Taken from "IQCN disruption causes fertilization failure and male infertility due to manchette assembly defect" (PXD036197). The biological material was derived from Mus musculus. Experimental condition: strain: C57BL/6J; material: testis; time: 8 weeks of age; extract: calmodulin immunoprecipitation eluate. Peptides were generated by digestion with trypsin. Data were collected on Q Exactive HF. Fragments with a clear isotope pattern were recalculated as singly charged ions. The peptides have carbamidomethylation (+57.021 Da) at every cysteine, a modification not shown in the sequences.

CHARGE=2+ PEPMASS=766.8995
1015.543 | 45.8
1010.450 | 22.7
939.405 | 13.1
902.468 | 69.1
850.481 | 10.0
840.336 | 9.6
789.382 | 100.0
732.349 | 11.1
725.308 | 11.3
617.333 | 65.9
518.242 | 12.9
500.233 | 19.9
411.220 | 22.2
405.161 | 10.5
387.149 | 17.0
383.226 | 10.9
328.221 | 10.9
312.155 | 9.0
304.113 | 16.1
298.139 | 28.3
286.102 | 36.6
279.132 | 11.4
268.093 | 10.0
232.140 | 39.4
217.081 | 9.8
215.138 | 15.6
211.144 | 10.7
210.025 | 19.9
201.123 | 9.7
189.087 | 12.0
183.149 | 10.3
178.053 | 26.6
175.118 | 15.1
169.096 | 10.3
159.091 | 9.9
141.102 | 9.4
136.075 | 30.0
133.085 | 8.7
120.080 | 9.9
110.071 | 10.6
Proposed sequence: TSDTLLLGDLNTNR
Chance of being right: 0.99
Mods: none; Chemical formula: C63H109N19O25; Theoretical neutral mass: 1531.7842 Da; Error: +0.2 ppm; Backbone bonds with an ion: 9 of 13; Taxon: Mus musculus; Residues whose order the peaks leave open: T1-S2, L10-N13
Fragment annotation:
175.118,y1
189.087,b2
215.138,int TL
217.081,int DT
286.102,b3-H2O
304.113,b3
328.221,int TLL
387.149,b4-H2O
405.161,b4
500.233,b5-H2O
518.242,b5
617.333,y5
732.349,y6
789.382,y7
902.468,y8
1015.543,y9